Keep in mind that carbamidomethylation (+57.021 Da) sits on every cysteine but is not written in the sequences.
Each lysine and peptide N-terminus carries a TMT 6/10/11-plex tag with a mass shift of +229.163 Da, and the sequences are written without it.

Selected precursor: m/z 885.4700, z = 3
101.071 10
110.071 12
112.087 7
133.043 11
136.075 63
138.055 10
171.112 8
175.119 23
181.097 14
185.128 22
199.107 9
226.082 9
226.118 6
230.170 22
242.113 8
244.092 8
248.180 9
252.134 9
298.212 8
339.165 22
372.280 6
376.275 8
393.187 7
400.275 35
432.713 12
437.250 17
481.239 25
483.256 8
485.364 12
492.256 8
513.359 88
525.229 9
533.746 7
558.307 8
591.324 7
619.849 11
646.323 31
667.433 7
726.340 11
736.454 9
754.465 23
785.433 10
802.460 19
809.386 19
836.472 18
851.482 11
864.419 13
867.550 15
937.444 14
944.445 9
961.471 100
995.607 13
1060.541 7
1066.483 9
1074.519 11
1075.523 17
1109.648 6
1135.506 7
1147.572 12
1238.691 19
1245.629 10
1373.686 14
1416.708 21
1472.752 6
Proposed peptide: GLIPGSLQNEPTASVPPQSDVYR, probability 0.99
PTMs: only the fixed ones | Molecular formula: C114[13C]4H189N30[15N]O38 | Monoisotopic mass: 2653.3914 Da | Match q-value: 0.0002 | Source protein: PDZ and LIM domain protein 3 (Pdlim3, O70209)
Fragment ions:
101.071 10 immonium Q
110.071 12 ?
112.087 7 immonium R-NH3
133.043 11 ?
136.075 63 immonium Y
138.055 10 ?
171.112 8 PT-CO internal
175.119 23 y1
181.097 14 PT-H2O internal
185.128 22 ?
199.107 9 PT internal
226.082 9 NE-H2O internal
226.118 6 PQ internal
230.170 22 tag ion
242.113 8 PGS internal
244.092 8 NE internal
248.180 9 ?
252.134 9 ?
298.212 8 ?
339.165 22 ?
372.280 6 a2
376.275 8 ?
393.187 7 ?
400.275 35 b2
432.713 12 y7 2+
437.250 17 y3
481.239 25 y8 2+
483.256 8 PGSLQ internal
485.364 12 a3
492.256 8 ?
513.359 88 b3
525.229 9 PPQSD internal
533.746 7 ?
558.307 8 ?
591.324 7 ?
619.849 11 ?
646.323 31 ?
667.433 7 b5
726.340 11 ?
736.454 9 b6-H2O
754.465 23 b6
785.433 10 ?
802.460 19 ?
809.386 19 ?
836.472 18 ?
851.482 11 ?
864.419 13 y7
867.550 15 b7
937.444 14 ?
944.445 9 y8-NH3
961.471 100 y8
995.607 13 b8
1060.541 7 y9
1066.483 9 ?
1074.519 11 ?
1075.523 17 ?
1109.648 6 b9
1135.506 7 ?
1147.572 12 y10
1238.691 19 b10
1245.629 10 ?
1373.686 14 ?
1416.708 21 y13
1472.752 6 ?

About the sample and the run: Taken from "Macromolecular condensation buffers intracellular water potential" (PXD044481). Sample: Mus musculus. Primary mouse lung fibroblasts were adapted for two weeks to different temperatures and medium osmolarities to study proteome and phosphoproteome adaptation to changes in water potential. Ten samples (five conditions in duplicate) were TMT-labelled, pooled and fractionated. Conditions of this sample: material: primary lung fibroblasts; tmt channels: control, hypoosmotic, hyperosmotic, low temperature, high temperature (duplicates) mixed in one run. The proteins underwent trypsin digestion. For these measurements the instrument was Q Exactive and fragmentation was done by HCD.